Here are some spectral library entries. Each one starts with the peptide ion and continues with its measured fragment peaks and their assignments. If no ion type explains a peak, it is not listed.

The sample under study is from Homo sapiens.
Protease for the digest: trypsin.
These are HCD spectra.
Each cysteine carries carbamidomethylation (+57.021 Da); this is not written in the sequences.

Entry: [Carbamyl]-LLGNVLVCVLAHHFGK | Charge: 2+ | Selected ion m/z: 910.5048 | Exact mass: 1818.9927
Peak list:
129.102 (63) (a_1)
157.097 (76) (b_1)
172.072 (31) (GN internal)
186.124 (13) (y_2-H2O)
270.181 (84) (b_2)
271.140 (29) (GNV internal)
275.125 (37) (HH internal)
327.202 (46) (b_3)
351.203 (38) (y_3)
384.224 (40) (LGNV internal)
422.194 (12) (HHF internal)
441.246 (48) (b_4)
488.261 (75) (y_4)
523.286 (11) (b_5-NH3)
540.315 (100) (b_5)
625.320 (49) (y_5)
653.400 (14) (b_6)
696.357 (45) (y_6)
809.447 (29) (y_7)
908.505 (25) (y_8)
1068.539 (67) (y_9)
1167.612 (66) (y_10)
1280.693 (57) (y_11)
Reliability: 99%

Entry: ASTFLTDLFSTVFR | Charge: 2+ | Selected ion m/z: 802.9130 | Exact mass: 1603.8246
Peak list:
120.080 (47) (immonium F)
173.128 (12) (TV-CO internal)
175.118 (25) (y_1)
201.123 (5) (TV internal)
215.139 (6) (LT internal)
221.127 (19) (TF-CO internal)
229.116 (5) (DL internal)
242.113 (26) (b_3-H2O)
249.123 (15) (TF internal)
389.183 (12) (b_4-H2O)
421.253 (5) (y_3)
522.300 (5) (y_4)
609.335 (20) (y_5)
756.403 (38) (y_6)
869.485 (38) (y_7)
984.514 (44) (y_8)
1085.555 (100) (y_9)
1198.634 (45) (y_10)
1345.713 (11) (y_11)
Reliability: 99%

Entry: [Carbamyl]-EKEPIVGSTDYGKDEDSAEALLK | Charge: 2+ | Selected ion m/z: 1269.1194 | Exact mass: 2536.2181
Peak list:
129.102 (87) (y_1-H2O)
147.113 (27) (y_1)
183.149 (55) (PI-CO internal)
211.144 (40) (PI internal)
240.134 (46) (KE-H2O internal)
258.143 (23) (KE internal)
260.196 (42) (y_2)
301.150 (26) (b_2)
310.212 (42) (PIV internal)
373.280 (32) (y_3)
412.182 (52) (b_3-H2O)
413.167 (29) (b_3-NH3)
430.191 (75) (b_3)
444.317 (35) (y_4)
468.281 (25) (KEPI internal)
623.303 (19) (b_5-NH3)
731.428 (46) (y_7)
846.459 (21) (y_8)
949.451 (42) (y_18^2)
975.504 (35) (y_9)
1054.521 (100) (y_20^2)
1090.530 (30) (y_10)
1183.099 (21) (y_22^2)
1260.609 (36) (parent-NH3^2)
1275.655 (31) (y_12)
1438.700 (72) (y_13)
1553.751 (24) (y_14)
1798.828 (76) (y_17)
1897.919 (28) (y_18)
Reliability: 99%

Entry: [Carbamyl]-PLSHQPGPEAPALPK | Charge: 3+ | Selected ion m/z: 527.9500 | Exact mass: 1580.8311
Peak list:
129.102 (85) (y_1-H2O)
130.086 (68) (y_1-NH3)
141.065 (52) (b_1)
147.112 (77) (y_1)
226.153 (30) (a_2)
244.165 (100) (y_2)
525.337 (48) (y_5)
596.375 (27) (y_6)
606.296 (60) (b_5)
822.465 (36) (y_8)
976.538 (46) (y_10)
Reliability: 99%